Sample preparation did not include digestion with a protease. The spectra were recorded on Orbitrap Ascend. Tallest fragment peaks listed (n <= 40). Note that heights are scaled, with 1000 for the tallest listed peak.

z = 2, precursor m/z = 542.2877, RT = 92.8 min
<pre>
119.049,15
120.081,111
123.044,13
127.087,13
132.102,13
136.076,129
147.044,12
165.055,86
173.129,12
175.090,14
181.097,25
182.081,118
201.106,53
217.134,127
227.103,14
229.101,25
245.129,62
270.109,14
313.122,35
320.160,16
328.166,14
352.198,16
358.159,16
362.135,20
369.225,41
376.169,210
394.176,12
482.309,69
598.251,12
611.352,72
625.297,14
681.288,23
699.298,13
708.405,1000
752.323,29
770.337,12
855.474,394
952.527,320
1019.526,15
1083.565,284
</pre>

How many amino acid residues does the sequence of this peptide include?
9 residues.

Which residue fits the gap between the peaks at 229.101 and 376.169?
The residue matching the gap of 147.068 is phenylalanine (F), residue mass 147.068.

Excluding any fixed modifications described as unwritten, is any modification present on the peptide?
None to report.

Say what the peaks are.
- 369.225: y3 +PRP
- 482.309: y4 +L
- 611.352: y5 +E
- 708.405: y6 +P
- 855.474: y7 +F
- 952.527: y8 +P
- 229.101: b2 +MP
- 376.169: b3 +F
- 352.198: y3-NH3
- 358.159: b3-H2O
- 201.106: a2
- 1083.565: precursor
- 217.134: int PF-CO
- 227.103: int PE
- 245.129: int PF
- 120.081: imm. F

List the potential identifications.
MPFPELPRP
ID confidence: 99%

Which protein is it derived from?
MAPK-interacting and spindle-stabilizing protein-like (MAPK1IP1L, Q8NDC0), residues 121 to 129.

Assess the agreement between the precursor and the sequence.
We calculate m/z 542.2864, so the error is +2.4 ppm.

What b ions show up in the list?
b2 and b3.